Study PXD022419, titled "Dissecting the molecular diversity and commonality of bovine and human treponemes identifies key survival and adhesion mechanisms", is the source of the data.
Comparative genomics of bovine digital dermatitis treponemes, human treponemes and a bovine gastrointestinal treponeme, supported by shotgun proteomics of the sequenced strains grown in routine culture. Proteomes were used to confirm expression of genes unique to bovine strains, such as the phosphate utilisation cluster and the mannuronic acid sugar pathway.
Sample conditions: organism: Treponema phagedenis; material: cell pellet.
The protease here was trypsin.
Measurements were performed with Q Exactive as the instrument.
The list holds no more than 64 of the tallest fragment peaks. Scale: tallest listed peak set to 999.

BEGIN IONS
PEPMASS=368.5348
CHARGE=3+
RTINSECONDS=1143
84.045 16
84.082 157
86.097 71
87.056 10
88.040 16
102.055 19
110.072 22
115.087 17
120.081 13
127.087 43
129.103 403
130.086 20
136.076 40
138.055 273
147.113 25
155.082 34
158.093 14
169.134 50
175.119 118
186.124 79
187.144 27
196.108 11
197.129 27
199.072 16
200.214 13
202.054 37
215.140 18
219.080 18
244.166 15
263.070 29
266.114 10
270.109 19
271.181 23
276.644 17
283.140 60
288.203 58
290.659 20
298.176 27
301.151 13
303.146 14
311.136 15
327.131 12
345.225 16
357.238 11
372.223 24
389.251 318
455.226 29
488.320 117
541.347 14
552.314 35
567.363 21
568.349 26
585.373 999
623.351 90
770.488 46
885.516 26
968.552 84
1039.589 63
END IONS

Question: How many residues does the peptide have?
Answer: Peptide length = 10 residues.

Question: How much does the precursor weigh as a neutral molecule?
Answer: The value is 1102.583 Da, the product of (m/z − 1.00728) and 3.

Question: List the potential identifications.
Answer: AM[Oxidation]DGKPVTIR
Confidence: secure, 99%
Competing matches: -

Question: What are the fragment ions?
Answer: y1 175.119; y2 288.203; y3 389.251; y4 488.320; y5 585.373; y6^2 357.238; y7 770.488; y8 885.516; b2 219.080; y1-NH3 158.093; y3-NH3 372.223; y3-H2O^2 186.124; y5-H2O 567.363; y5-NH3 568.349; y9-CH4SO 968.552; b2-CH4SO 155.082; b3-CH4SO 270.109; b4-CH4SO 327.131; b5-CH4SO 455.226; int. PV-CO 169.134; int. TI-CO 187.144; int. PV 197.129; int. TI 215.140; int. M[Oxidation]D 263.070; int. PVT 298.176; int. DGK 301.151; K-NH3 immonium 84.082; L/I immonium 86.097; D immonium 88.040

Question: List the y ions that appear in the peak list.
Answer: y1, y2, y3, y4, y5, y6, y7 and y8.

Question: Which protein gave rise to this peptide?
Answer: Pyruvate, phosphate dikinase (ppdK, A0A0B7GVS2, Treponema phagedenis), residues 626 to 635.

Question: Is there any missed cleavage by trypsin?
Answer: Count: 0.

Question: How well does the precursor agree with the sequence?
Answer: Expected m/z 368.5341; deviation +1.9 ppm.